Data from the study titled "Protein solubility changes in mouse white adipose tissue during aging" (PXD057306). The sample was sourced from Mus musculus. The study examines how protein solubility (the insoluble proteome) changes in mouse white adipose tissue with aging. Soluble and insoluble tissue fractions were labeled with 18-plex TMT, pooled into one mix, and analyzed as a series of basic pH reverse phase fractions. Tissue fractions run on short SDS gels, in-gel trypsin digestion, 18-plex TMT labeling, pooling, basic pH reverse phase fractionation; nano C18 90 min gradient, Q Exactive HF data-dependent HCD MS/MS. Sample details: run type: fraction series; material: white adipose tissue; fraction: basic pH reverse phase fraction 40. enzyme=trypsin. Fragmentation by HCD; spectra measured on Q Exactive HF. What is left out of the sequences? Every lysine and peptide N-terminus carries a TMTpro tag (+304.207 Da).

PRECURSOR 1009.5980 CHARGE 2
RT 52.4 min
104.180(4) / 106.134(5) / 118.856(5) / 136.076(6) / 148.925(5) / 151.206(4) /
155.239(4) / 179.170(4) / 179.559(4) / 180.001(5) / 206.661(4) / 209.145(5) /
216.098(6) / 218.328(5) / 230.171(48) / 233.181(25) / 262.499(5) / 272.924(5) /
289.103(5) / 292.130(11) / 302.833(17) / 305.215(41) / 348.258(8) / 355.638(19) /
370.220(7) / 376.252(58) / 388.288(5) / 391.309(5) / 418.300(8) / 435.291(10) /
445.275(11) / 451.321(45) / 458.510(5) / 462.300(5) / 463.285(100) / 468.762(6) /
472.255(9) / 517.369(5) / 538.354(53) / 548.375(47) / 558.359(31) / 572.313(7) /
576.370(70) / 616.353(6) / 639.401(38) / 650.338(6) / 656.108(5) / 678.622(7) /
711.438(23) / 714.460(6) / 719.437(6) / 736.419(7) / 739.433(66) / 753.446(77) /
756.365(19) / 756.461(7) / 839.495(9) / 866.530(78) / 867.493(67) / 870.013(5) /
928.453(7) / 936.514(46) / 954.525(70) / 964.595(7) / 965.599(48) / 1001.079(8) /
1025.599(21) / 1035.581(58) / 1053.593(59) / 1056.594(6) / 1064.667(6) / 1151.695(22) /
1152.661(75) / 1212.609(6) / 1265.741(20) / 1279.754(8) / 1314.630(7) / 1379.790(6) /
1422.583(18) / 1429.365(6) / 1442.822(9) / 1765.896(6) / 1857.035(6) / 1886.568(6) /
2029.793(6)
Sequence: ASIYQSVVINTSK [confident]
Formula: C78[13C]14H154N18[15N]4O27 | Calculated monoisotopic mass: 2017.1705 Da | Precursor mass error: +5.4 ppm | Explained intensity: 77% | Bond coverage: 12 of 12 | Protein's organism: Mus musculus | Measured neutral mass: 2017.181 Da | Order not fixed by the main ion series: none
Labelled peaks: b2 (463.29), y5 (866.53), y4 (753.45), b8 (1152.66), b3 (576.37), b6 (954.53), b5 (867.49), b4 (739.43), b7 (1053.59), b1 (376.25), b7-H2O (1035.58), y2 (538.35), y6 (965.60), a3 (548.38), b6-H2O (936.51), y1 (451.32), tag ion (305.22), y3 (639.40), b3-H2O (558.36), a4 (711.44), y8 (1151.70), a7 (1025.60), b9 (1265.74), int(YQ) (292.13), b2-H2O (445.28), a2 (435.29), a5 (839.50), y10 (1442.82), precursor-NH3(2+) (1001.08), a1 (348.26), y9 (1279.75), y4-NH3 (736.42), imm(Y) (136.08), y7 (1064.67), b10 (1379.79), int(QS) (216.10)